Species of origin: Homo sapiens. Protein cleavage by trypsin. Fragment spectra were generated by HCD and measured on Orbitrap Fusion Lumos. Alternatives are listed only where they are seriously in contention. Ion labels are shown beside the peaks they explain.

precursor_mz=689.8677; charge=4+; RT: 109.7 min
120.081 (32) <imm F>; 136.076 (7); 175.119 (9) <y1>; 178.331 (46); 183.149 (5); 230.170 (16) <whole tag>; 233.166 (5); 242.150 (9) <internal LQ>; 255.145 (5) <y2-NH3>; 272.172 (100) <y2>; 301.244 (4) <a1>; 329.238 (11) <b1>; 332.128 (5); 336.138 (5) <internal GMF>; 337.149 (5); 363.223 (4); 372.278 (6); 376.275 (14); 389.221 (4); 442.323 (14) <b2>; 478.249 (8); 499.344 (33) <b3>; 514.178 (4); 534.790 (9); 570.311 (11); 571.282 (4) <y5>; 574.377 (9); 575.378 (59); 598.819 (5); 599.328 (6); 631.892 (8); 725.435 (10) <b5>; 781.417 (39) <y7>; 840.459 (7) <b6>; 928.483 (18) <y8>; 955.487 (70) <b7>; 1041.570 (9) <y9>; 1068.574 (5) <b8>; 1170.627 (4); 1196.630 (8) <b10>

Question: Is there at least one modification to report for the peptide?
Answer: Yes, it carries a TMT 6/10/11-plex tag on the N-terminus.

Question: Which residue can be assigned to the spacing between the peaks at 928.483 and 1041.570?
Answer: Subtraction gives 113.087, which matches the residue mass of leucine or isoleucine (L/I) (113.084).

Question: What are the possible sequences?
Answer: [TMT6plex]-VLGPEDDLAGMFLQIFPLSPDPR
Confidence in the match: confident

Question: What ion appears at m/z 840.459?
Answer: The peak at m/z 840.459 comes from b6, that is, the first 6 residues (VLGPED), charge 1+.